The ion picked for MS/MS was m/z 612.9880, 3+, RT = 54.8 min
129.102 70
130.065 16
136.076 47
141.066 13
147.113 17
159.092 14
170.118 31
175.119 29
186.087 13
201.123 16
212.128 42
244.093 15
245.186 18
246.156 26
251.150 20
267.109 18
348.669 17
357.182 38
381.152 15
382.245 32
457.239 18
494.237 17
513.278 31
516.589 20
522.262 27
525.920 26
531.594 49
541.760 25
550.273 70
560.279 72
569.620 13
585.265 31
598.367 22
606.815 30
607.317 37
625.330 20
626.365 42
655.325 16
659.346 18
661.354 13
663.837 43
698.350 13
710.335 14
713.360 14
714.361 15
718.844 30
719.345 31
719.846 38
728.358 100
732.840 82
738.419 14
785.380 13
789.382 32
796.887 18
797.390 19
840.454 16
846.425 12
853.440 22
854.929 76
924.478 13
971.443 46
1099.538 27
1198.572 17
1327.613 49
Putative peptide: KPERSDLSADINEHLI
Estimated probability: 0.99
Calculated monoisotopic mass: 1835.9377 Da | Intensity explained: 46% | Bond coverage: 9 of 15 | Precursor neutral mass: 1835.942 Da
Explained peaks: 201.123 is int LS, 244.093 is int NE, 245.186 is y2, 251.150 is int HL, 267.109 is int EH, 348.669 is b6-17^2, 357.182 is b6^2, 381.152 is int NEH, 382.245 is y3, 457.239 is b8^2, 494.237 is int INEH, 541.760 is b10-17^2, 550.273 is b10^2, 585.265 is int PERSD, 606.815 is b11^2, 607.317 is precursor-17^3, 625.330 is y5, 655.325 is b12-17^2, 663.837 is b12^2, 698.350 is int PERSDL, 713.360 is b6, 719.846 is b13-17^2, 728.358 is b13^2, 738.419 is y6, 796.887 is b14^2, 797.390 is y14-18^2, 853.440 is y7, 854.929 is y15^2, 924.478 is y8, 1099.538 is b10

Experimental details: Enzyme used for proteolysis: trypsin. Instrument used: Q Exactive HF. Fragmentation used: HCD.